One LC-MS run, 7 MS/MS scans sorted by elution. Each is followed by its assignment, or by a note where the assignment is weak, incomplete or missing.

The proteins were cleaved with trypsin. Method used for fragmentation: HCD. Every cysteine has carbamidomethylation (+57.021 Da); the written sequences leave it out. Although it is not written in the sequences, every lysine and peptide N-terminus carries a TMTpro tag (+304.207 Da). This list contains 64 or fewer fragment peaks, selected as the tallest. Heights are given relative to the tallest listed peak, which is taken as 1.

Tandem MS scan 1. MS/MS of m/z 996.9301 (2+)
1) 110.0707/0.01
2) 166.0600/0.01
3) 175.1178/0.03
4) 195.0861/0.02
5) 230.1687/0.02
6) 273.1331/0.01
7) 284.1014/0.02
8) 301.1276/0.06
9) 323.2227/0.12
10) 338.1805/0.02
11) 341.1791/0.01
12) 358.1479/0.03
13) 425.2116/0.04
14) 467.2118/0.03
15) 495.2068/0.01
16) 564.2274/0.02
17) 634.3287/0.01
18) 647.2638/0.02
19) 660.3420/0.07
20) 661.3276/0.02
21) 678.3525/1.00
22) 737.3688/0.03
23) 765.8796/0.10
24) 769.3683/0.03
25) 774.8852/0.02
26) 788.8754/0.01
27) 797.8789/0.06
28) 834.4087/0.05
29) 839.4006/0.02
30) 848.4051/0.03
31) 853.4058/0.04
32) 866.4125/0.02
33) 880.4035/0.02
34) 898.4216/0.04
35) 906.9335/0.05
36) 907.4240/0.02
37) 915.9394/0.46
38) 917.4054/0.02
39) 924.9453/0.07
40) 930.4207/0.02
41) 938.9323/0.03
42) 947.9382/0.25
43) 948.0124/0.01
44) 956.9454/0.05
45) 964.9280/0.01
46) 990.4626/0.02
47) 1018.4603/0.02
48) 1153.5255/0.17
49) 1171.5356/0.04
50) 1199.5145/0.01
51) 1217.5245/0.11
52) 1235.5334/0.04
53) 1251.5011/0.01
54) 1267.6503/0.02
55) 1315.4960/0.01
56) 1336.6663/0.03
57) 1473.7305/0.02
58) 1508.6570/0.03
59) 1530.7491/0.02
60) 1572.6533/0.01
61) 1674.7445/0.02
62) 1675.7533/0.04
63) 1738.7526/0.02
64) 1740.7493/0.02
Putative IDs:
1) YHGHS(ph)M(ox)SDPGVSYR 45%
Precursor neutral mass: 1991.846 Da
Peaks accounted for:
1) 110.0707/0.01 immonium H
2) 166.0600/0.01 ?
3) 175.1178/0.03 y1
4) 195.0861/0.02 int. HG
5) 230.1687/0.02 ?
6) 273.1331/0.01 ?
7) 284.1014/0.02 ?
8) 301.1276/0.06 ?
9) 323.2227/0.12 ?
10) 338.1805/0.02 y2
11) 341.1791/0.01 int. PGVS
12) 358.1479/0.03 ?
13) 425.2116/0.04 y3
14) 467.2118/0.03 ?
15) 495.2068/0.01 ?
16) 564.2274/0.02 ?
17) 634.3287/0.01 ?
18) 647.2638/0.02 ?
19) 660.3420/0.07 y6-H2O
20) 661.3276/0.02 y6-NH3
21) 678.3525/1.00 y6
22) 737.3688/0.03 ?
23) 765.8796/0.10 ?
24) 769.3683/0.03 ?
25) 774.8852/0.02 ?
26) 788.8754/0.01 ?
27) 797.8789/0.06 ?
28) 834.4087/0.05 ?
29) 839.4006/0.02 ?
30) 848.4051/0.03 ?
31) 853.4058/0.04 ?
32) 866.4125/0.02 ?
33) 880.4035/0.02 y8
34) 898.4216/0.04 ?
35) 906.9335/0.05 ?
36) 907.4240/0.02 ?
37) 915.9394/0.46 ?
38) 917.4054/0.02 ?
39) 924.9453/0.07 ?
40) 930.4207/0.02 ?
41) 938.9323/0.03 ?
42) 947.9382/0.25 prec-H3PO4++
43) 948.0124/0.01 ?
44) 956.9454/0.05 ?
45) 964.9280/0.01 prec-CH4SO++
46) 990.4626/0.02 ?
47) 1018.4603/0.02 ?
48) 1153.5255/0.17 ?
49) 1171.5356/0.04 ?
50) 1199.5145/0.01 ?
51) 1217.5245/0.11 b8-H3PO4
52) 1235.5334/0.04 ?
53) 1251.5011/0.01 b8-CH4SO
54) 1267.6503/0.02 ?
55) 1315.4960/0.01 b8
56) 1336.6663/0.03 ?
57) 1473.7305/0.02 ?
58) 1508.6570/0.03 ?
59) 1530.7491/0.02 ?
60) 1572.6533/0.01 ?
61) 1674.7445/0.02 ?
62) 1675.7533/0.04 ?
63) 1738.7526/0.02 ?
64) 1740.7493/0.02 ?

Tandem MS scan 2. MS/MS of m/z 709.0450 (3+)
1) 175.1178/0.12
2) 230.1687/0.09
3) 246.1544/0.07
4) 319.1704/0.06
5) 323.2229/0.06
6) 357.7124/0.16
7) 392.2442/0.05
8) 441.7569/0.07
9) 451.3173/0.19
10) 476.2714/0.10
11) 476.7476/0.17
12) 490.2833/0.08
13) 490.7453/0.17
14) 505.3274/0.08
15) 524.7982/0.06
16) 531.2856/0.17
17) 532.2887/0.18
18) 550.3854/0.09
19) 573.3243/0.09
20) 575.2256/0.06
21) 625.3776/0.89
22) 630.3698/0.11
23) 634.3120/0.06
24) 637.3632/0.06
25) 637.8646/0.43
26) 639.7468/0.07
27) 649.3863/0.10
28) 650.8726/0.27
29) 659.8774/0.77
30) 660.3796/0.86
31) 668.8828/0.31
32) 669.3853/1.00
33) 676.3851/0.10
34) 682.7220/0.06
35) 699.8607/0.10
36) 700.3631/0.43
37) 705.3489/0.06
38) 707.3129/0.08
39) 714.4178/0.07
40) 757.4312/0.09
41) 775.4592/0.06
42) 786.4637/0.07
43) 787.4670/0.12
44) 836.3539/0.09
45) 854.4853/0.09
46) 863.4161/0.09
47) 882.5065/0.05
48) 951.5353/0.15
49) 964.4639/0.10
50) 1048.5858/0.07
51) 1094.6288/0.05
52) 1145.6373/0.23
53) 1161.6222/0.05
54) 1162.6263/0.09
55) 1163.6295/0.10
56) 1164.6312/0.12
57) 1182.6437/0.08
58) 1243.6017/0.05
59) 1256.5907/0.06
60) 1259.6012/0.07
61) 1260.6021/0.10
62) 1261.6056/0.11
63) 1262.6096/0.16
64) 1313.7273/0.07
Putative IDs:
1) RSPS(ph)PAPPPPPPPPPPR 80%
2) RS(ph)PSPAPPPPPPPPPPR 20%
Positional isomers that this scan does not fully resolve.
Precursor neutral mass: 2124.113 Da
Peaks accounted for, taking the likeliest candidate:
1) 175.1178/0.12 y1
2) 230.1687/0.09 ?
3) 246.1544/0.07 ?
4) 319.1704/0.06 ?
5) 323.2229/0.06 ?
6) 357.7124/0.16 b4-H3PO4++
7) 392.2442/0.05 ?
8) 441.7569/0.07 b6-H3PO4++
9) 451.3173/0.19 ?
10) 476.2714/0.10 y9++
11) 476.7476/0.17 ?
12) 490.2833/0.08 b7-H3PO4++
13) 490.7453/0.17 b6++
14) 505.3274/0.08 ?
15) 524.7982/0.06 y10++
16) 531.2856/0.17 ?
17) 532.2887/0.18 ?
18) 550.3854/0.09 ?
19) 573.3243/0.09 y11++
20) 575.2256/0.06 ?
21) 625.3776/0.89 ?
22) 630.3698/0.11 ?
23) 634.3120/0.06 ?
24) 637.3632/0.06 ?
25) 637.8646/0.43 ?
26) 639.7468/0.07 ?
27) 649.3863/0.10 ?
28) 650.8726/0.27 ?
29) 659.8774/0.77 ?
30) 660.3796/0.86 y6
31) 668.8828/0.31 ?
32) 669.3853/1.00 ?
33) 676.3851/0.10 prec-H3PO4+++
34) 682.7220/0.06 ?
35) 699.8607/0.10 ?
36) 700.3631/0.43 ?
37) 705.3489/0.06 ?
38) 707.3129/0.08 ?
39) 714.4178/0.07 b4-H3PO4
40) 757.4312/0.09 y7
41) 775.4592/0.06 ?
42) 786.4637/0.07 ?
43) 787.4670/0.12 ?
44) 836.3539/0.09 ?
45) 854.4853/0.09 y8
46) 863.4161/0.09 ?
47) 882.5065/0.05 b6-H3PO4
48) 951.5353/0.15 y9
49) 964.4639/0.10 ?
50) 1048.5858/0.07 y10
51) 1094.6288/0.05 ?
52) 1145.6373/0.23 y11
53) 1161.6222/0.05 ?
54) 1162.6263/0.09 ?
55) 1163.6295/0.10 ?
56) 1164.6312/0.12 ?
57) 1182.6437/0.08 ?
58) 1243.6017/0.05 ?
59) 1256.5907/0.06 ?
60) 1259.6012/0.07 ?
61) 1260.6021/0.10 ?
62) 1261.6056/0.11 ?
63) 1262.6096/0.16 ?
64) 1313.7273/0.07 y13

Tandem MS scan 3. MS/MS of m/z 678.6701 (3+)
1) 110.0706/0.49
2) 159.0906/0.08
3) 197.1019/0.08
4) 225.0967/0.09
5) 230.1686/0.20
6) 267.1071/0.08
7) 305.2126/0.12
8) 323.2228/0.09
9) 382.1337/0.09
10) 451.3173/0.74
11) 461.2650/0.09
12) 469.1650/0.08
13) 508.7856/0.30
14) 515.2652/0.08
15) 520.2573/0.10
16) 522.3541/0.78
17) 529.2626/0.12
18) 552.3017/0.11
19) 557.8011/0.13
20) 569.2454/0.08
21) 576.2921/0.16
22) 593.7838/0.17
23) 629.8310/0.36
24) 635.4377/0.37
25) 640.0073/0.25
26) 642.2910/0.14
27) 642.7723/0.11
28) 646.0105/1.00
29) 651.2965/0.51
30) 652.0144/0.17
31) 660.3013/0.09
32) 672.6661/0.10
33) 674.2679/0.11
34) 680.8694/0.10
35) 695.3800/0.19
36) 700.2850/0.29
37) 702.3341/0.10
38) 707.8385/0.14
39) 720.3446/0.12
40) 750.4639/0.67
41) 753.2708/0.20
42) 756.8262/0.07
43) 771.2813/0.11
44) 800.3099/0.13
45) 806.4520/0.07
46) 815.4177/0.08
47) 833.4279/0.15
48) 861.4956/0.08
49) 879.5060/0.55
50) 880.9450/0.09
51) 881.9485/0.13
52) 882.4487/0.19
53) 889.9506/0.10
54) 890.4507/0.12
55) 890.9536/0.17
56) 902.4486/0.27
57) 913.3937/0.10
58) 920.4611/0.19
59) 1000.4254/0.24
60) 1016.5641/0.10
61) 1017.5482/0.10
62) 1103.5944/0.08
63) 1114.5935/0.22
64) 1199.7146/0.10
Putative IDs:
1) S(ph)SDGSLSHEDLAK 80%
2) SS(ph)DGSLSHEDLAK 15%
Positional isomers that this scan does not fully resolve.
Precursor neutral mass: 2032.988 Da
Peaks accounted for, taking the likeliest candidate:
1) 110.0706/0.49 immonium H
2) 159.0906/0.08 ?
3) 197.1019/0.08 int. SH-CO
4) 225.0967/0.09 int. SH
5) 230.1686/0.20 ?
6) 267.1071/0.08 int. HE
7) 305.2126/0.12 intact tag
8) 323.2228/0.09 ?
9) 382.1337/0.09 int. HED
10) 451.3173/0.74 y1
11) 461.2650/0.09 b2-H3PO4
12) 469.1650/0.08 int. SHED
13) 508.7856/0.30 y6++
14) 515.2652/0.08 ?
15) 520.2573/0.10 ?
16) 522.3541/0.78 y2
17) 529.2626/0.12 b8-H3PO4++
18) 552.3017/0.11 y7++
19) 557.8011/0.13 ?
20) 569.2454/0.08 b8-H2O++
21) 576.2921/0.16 b3-H3PO4
22) 593.7838/0.17 b9-H3PO4++
23) 629.8310/0.36 ?
24) 635.4377/0.37 y3
25) 640.0073/0.25 ?
26) 642.2910/0.14 ?
27) 642.7723/0.11 b9++
28) 646.0105/1.00 prec-H3PO4+++
29) 651.2965/0.51 b10-H3PO4++
30) 652.0144/0.17 ?
31) 660.3013/0.09 ?
32) 672.6661/0.10 prec-H2O+++
33) 674.2679/0.11 b3
34) 680.8694/0.10 y10++
35) 695.3800/0.19 ?
36) 700.2850/0.29 b10++
37) 702.3341/0.10 ?
38) 707.8385/0.14 b11-H3PO4++
39) 720.3446/0.12 b5-H3PO4
40) 750.4639/0.67 y4
41) 753.2708/0.20 ?
42) 756.8262/0.07 b11++
43) 771.2813/0.11 ?
44) 800.3099/0.13 b5-H2O
45) 806.4520/0.07 ?
46) 815.4177/0.08 ?
47) 833.4279/0.15 b6-H3PO4
48) 861.4956/0.08 y5-H2O
49) 879.5060/0.55 y5
50) 880.9450/0.09 ?
51) 881.9485/0.13 ?
52) 882.4487/0.19 ?
53) 889.9506/0.10 ?
54) 890.4507/0.12 ?
55) 890.9536/0.17 ?
56) 902.4486/0.27 ?
57) 913.3937/0.10 b6-H2O
58) 920.4611/0.19 b7-H3PO4
59) 1000.4254/0.24 b7-H2O
60) 1016.5641/0.10 y6
61) 1017.5482/0.10 ?
62) 1103.5944/0.08 y7
63) 1114.5935/0.22 ?
64) 1199.7146/0.10 ?

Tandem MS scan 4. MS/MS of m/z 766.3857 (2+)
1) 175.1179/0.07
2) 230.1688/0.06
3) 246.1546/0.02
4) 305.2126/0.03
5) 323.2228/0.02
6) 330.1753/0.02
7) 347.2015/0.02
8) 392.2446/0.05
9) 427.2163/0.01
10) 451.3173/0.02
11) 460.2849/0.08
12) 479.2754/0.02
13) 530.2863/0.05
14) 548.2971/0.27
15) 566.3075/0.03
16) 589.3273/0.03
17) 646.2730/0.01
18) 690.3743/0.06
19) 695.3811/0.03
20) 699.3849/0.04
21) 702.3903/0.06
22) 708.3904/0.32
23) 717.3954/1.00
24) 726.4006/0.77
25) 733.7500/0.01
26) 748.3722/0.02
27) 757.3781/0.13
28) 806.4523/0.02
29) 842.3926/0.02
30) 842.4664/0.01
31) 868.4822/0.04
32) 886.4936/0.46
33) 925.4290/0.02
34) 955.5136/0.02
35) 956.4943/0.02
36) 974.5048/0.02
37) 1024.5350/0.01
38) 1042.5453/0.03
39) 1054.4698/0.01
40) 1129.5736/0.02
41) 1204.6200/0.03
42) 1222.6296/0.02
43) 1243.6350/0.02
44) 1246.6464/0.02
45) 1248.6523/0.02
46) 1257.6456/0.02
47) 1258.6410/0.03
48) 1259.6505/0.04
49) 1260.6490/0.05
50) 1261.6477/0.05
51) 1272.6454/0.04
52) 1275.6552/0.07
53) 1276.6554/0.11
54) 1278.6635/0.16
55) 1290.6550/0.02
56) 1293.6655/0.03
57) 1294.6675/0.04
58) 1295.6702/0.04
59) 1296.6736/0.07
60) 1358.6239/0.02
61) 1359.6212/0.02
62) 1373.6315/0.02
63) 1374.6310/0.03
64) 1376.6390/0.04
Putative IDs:
1) SSS(ph)PVTELTAR 99%
Calculated monoisotopic mass: 1530.7615 Da
Precursor neutral mass: 1530.757 Da
Peaks accounted for:
1) 175.1179/0.07 y1
2) 230.1688/0.06 ?
3) 246.1546/0.02 y2
4) 305.2126/0.03 intact tag
5) 323.2228/0.02 ?
6) 330.1753/0.02 y3-NH3
7) 347.2015/0.02 y3
8) 392.2446/0.05 b1
9) 427.2163/0.01 int. PVTE
10) 451.3173/0.02 ?
11) 460.2849/0.08 y4
12) 479.2754/0.02 b2
13) 530.2863/0.05 ?
14) 548.2971/0.27 b3-H3PO4
15) 566.3075/0.03 ?
16) 589.3273/0.03 y5
17) 646.2730/0.01 b3
18) 690.3743/0.06 y6
19) 695.3811/0.03 ?
20) 699.3849/0.04 ?
21) 702.3903/0.06 ?
22) 708.3904/0.32 ?
23) 717.3954/1.00 prec-H3PO4++
24) 726.4006/0.77 ?
25) 733.7500/0.01 ?
26) 748.3722/0.02 ?
27) 757.3781/0.13 prec-H2O++
28) 806.4523/0.02 ?
29) 842.3926/0.02 b5
30) 842.4664/0.01 ?
31) 868.4822/0.04 y8-H2O
32) 886.4936/0.46 y8
33) 925.4290/0.02 b6-H2O
34) 955.5136/0.02 y9-H3PO4
35) 956.4943/0.02 ?
36) 974.5048/0.02 b7-H3PO4
37) 1024.5350/0.01 ?
38) 1042.5453/0.03 y10-H3PO4
39) 1054.4698/0.01 b7-H2O
40) 1129.5736/0.02 ?
41) 1204.6200/0.03 ?
42) 1222.6296/0.02 ?
43) 1243.6350/0.02 ?
44) 1246.6464/0.02 ?
45) 1248.6523/0.02 ?
46) 1257.6456/0.02 ?
47) 1258.6410/0.03 ?
48) 1259.6505/0.04 ?
49) 1260.6490/0.05 ?
50) 1261.6477/0.05 ?
51) 1272.6454/0.04 ?
52) 1275.6552/0.07 ?
53) 1276.6554/0.11 ?
54) 1278.6635/0.16 ?
55) 1290.6550/0.02 ?
56) 1293.6655/0.03 ?
57) 1294.6675/0.04 ?
58) 1295.6702/0.04 ?
59) 1296.6736/0.07 ?
60) 1358.6239/0.02 ?
61) 1359.6212/0.02 ?
62) 1373.6315/0.02 ?
63) 1374.6310/0.03 ?
64) 1376.6390/0.04 ?

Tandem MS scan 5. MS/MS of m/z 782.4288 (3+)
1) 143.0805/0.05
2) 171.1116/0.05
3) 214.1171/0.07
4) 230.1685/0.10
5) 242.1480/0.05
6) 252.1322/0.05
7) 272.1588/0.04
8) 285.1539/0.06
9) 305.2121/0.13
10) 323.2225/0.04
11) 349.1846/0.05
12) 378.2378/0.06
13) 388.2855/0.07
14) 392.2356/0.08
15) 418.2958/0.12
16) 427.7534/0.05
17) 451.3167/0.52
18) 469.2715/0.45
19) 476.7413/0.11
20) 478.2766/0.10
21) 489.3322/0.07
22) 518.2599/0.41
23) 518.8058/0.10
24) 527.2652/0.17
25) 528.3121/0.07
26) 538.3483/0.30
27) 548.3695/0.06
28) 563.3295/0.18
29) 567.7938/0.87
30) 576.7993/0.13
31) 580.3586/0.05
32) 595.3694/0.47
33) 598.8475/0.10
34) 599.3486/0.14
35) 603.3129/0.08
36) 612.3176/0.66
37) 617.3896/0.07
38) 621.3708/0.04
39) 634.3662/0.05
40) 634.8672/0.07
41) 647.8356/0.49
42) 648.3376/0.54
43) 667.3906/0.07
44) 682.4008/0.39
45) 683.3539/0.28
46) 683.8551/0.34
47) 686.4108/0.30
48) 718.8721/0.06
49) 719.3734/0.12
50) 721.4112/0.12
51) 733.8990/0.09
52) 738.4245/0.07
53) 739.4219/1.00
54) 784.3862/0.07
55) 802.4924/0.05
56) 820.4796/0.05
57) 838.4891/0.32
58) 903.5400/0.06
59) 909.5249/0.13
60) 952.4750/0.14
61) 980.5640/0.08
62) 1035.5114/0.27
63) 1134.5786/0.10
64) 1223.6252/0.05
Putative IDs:
1) LAGAS(ph)PATVAAAAAVGSGSK 99%
Calculated monoisotopic mass: 2344.2649 Da
Precursor neutral mass: 2344.265 Da
Peaks accounted for:
1) 143.0805/0.05 ?
2) 171.1116/0.05 ?
3) 214.1171/0.07 int. AAA
4) 230.1685/0.10 ?
5) 242.1480/0.05 int. VAA
6) 252.1322/0.05 ?
7) 272.1588/0.04 int. ATV
8) 285.1539/0.06 int. AAAA
9) 305.2121/0.13 intact tag
10) 323.2225/0.04 ?
11) 349.1846/0.05 ?
12) 378.2378/0.06 ?
13) 388.2855/0.07 ?
14) 392.2356/0.08 ?
15) 418.2958/0.12 b1
16) 427.7534/0.05 ?
17) 451.3167/0.52 y1
18) 469.2715/0.45 ?
19) 476.7413/0.11 ?
20) 478.2766/0.10 ?
21) 489.3322/0.07 b2
22) 518.2599/0.41 ?
23) 518.8058/0.10 ?
24) 527.2652/0.17 ?
25) 528.3121/0.07 ?
26) 538.3483/0.30 y2
27) 548.3695/0.06 ?
28) 563.3295/0.18 ?
29) 567.7938/0.87 ?
30) 576.7993/0.13 ?
31) 580.3586/0.05 ?
32) 595.3694/0.47 y3
33) 598.8475/0.10 ?
34) 599.3486/0.14 ?
35) 603.3129/0.08 ?
36) 612.3176/0.66 ?
37) 617.3896/0.07 b4
38) 621.3708/0.04 ?
39) 634.3662/0.05 ?
40) 634.8672/0.07 ?
41) 647.8356/0.49 ?
42) 648.3376/0.54 ?
43) 667.3906/0.07 ?
44) 682.4008/0.39 y4
45) 683.3539/0.28 ?
46) 683.8551/0.34 ?
47) 686.4108/0.30 b5-H3PO4
48) 718.8721/0.06 ?
49) 719.3734/0.12 ?
50) 721.4112/0.12 y5-H2O
51) 733.8990/0.09 ?
52) 738.4245/0.07 ?
53) 739.4219/1.00 y5
54) 784.3862/0.07 b5
55) 802.4924/0.05 ?
56) 820.4796/0.05 y6-H2O
57) 838.4891/0.32 y6
58) 903.5400/0.06 ?
59) 909.5249/0.13 y7
60) 952.4750/0.14 b7
61) 980.5640/0.08 y8
62) 1035.5114/0.27 b8-H2O
63) 1134.5786/0.10 b9-H2O
64) 1223.6252/0.05 b10

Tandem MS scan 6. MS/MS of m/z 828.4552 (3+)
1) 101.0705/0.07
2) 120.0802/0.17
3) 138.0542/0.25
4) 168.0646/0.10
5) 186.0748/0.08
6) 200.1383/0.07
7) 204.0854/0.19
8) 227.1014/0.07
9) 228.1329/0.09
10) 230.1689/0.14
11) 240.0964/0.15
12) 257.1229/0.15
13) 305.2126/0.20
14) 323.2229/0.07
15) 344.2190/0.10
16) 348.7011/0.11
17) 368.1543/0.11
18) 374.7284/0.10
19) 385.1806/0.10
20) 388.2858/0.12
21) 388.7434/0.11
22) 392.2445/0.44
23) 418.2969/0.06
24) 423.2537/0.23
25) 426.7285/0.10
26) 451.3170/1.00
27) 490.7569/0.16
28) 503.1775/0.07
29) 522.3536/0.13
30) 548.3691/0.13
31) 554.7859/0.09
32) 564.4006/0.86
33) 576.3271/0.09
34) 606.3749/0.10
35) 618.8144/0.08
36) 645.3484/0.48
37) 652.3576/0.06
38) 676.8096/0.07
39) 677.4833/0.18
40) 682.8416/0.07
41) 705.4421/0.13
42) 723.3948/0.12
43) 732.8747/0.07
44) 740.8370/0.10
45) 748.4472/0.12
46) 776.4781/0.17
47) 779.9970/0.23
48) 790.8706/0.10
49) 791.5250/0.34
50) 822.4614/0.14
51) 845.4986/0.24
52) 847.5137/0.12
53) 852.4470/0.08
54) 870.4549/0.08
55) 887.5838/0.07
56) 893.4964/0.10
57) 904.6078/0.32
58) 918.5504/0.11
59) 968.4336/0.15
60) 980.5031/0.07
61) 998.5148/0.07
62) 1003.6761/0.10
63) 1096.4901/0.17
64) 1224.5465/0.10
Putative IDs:
1) SPSS(ph)PQQQQQVLNILK 98%
Calculated monoisotopic mass: 2482.3442 Da
Precursor neutral mass: 2482.344 Da
Peaks accounted for:
1) 101.0705/0.07 immonium Q
2) 120.0802/0.17 ?
3) 138.0542/0.25 ?
4) 168.0646/0.10 ?
5) 186.0748/0.08 ?
6) 200.1383/0.07 int. QV-CO
7) 204.0854/0.19 ?
8) 227.1014/0.07 ?
9) 228.1329/0.09 int. QV
10) 230.1689/0.14 ?
11) 240.0964/0.15 ?
12) 257.1229/0.15 int. QQ
13) 305.2126/0.20 intact tag
14) 323.2229/0.07 ?
15) 344.2190/0.10 ?
16) 348.7011/0.11 ?
17) 368.1543/0.11 ?
18) 374.7284/0.10 ?
19) 385.1806/0.10 int. QQQ
20) 388.2858/0.12 ?
21) 388.7434/0.11 ?
22) 392.2445/0.44 b1
23) 418.2969/0.06 ?
24) 423.2537/0.23 ?
25) 426.7285/0.10 ?
26) 451.3170/1.00 y1
27) 490.7569/0.16 ?
28) 503.1775/0.07 ?
29) 522.3536/0.13 ?
30) 548.3691/0.13 ?
31) 554.7859/0.09 ?
32) 564.4006/0.86 y2
33) 576.3271/0.09 b3
34) 606.3749/0.10 ?
35) 618.8144/0.08 ?
36) 645.3484/0.48 b4-H3PO4
37) 652.3576/0.06 ?
38) 676.8096/0.07 ?
39) 677.4833/0.18 y3
40) 682.8416/0.07 ?
41) 705.4421/0.13 ?
42) 723.3948/0.12 ?
43) 732.8747/0.07 ?
44) 740.8370/0.10 ?
45) 748.4472/0.12 ?
46) 776.4781/0.17 ?
47) 779.9970/0.23 ?
48) 790.8706/0.10 ?
49) 791.5250/0.34 y4
50) 822.4614/0.14 ?
51) 845.4986/0.24 ?
52) 847.5137/0.12 ?
53) 852.4470/0.08 ?
54) 870.4549/0.08 b6-H3PO4
55) 887.5838/0.07 y5-NH3
56) 893.4964/0.10 ?
57) 904.6078/0.32 y5
58) 918.5504/0.11 ?
59) 968.4336/0.15 b6
60) 980.5031/0.07 ?
61) 998.5148/0.07 b7-H3PO4
62) 1003.6761/0.10 y6
63) 1096.4901/0.17 b7
64) 1224.5465/0.10 b8

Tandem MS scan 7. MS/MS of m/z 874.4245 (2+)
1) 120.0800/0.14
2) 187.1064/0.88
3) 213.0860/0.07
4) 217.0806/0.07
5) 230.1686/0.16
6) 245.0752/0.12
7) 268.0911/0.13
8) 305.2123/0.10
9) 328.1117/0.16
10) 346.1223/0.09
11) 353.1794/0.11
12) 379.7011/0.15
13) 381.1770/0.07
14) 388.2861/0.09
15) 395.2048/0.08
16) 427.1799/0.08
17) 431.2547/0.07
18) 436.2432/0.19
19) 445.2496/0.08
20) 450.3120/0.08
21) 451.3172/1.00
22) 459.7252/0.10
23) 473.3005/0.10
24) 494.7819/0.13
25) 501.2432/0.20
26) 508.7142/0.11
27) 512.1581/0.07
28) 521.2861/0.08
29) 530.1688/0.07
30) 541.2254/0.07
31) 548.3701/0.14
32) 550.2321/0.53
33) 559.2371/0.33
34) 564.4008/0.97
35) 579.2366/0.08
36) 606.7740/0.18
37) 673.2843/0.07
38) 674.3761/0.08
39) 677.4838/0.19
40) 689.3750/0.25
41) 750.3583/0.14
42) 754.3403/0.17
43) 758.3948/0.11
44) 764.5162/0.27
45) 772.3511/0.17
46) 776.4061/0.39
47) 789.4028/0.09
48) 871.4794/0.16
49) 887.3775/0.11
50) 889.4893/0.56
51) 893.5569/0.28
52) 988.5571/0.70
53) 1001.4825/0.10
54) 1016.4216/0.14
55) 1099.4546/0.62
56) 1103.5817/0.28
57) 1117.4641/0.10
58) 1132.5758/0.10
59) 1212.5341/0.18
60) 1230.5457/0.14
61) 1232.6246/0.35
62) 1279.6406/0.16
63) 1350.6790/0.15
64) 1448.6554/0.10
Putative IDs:
1) GS(ph)GSVDETLFALPA 90%
2) GSGS(ph)VDETLFALPA 10%
Positional isomers that this scan does not fully resolve.
Calculated monoisotopic mass: 1746.8402 Da
Precursor neutral mass: 1746.834 Da
Peaks accounted for, taking the likeliest candidate:
1) 120.0800/0.14 immonium F
2) 187.1064/0.88 y2
3) 213.0860/0.07 ?
4) 217.0806/0.07 ?
5) 230.1686/0.16 ?
6) 245.0752/0.12 ?
7) 268.0911/0.13 ?
8) 305.2123/0.10 intact tag
9) 328.1117/0.16 int. DET-H2O
10) 346.1223/0.09 int. DET
11) 353.1794/0.11 ?
12) 379.7011/0.15 ?
13) 381.1770/0.07 ?
14) 388.2861/0.09 ?
15) 395.2048/0.08 ?
16) 427.1799/0.08 ?
17) 431.2547/0.07 b2-H3PO4
18) 436.2432/0.19 ?
19) 445.2496/0.08 ?
20) 450.3120/0.08 ?
21) 451.3172/1.00 ?
22) 459.7252/0.10 ?
23) 473.3005/0.10 ?
24) 494.7819/0.13 ?
25) 501.2432/0.20 ?
26) 508.7142/0.11 ?
27) 512.1581/0.07 ?
28) 521.2861/0.08 ?
29) 530.1688/0.07 ?
30) 541.2254/0.07 ?
31) 548.3701/0.14 ?
32) 550.2321/0.53 ?
33) 559.2371/0.33 ?
34) 564.4008/0.97 ?
35) 579.2366/0.08 ?
36) 606.7740/0.18 ?
37) 673.2843/0.07 b4
38) 674.3761/0.08 b5-H3PO4
39) 677.4838/0.19 ?
40) 689.3750/0.25 ?
41) 750.3583/0.14 ?
42) 754.3403/0.17 b5-H2O
43) 758.3948/0.11 ?
44) 764.5162/0.27 ?
45) 772.3511/0.17 b5
46) 776.4061/0.39 ?
47) 789.4028/0.09 b6-H3PO4
48) 871.4794/0.16 ?
49) 887.3775/0.11 b6
50) 889.4893/0.56 ?
51) 893.5569/0.28 ?
52) 988.5571/0.70 ?
53) 1001.4825/0.10 ?
54) 1016.4216/0.14 b7
55) 1099.4546/0.62 b8-H2O
56) 1103.5817/0.28 ?
57) 1117.4641/0.10 b8
58) 1132.5758/0.10 b9-H3PO4
59) 1212.5341/0.18 b9-H2O
60) 1230.5457/0.14 b9
61) 1232.6246/0.35 ?
62) 1279.6406/0.16 b10-H3PO4
63) 1350.6790/0.15 b11-H3PO4
64) 1448.6554/0.10 b11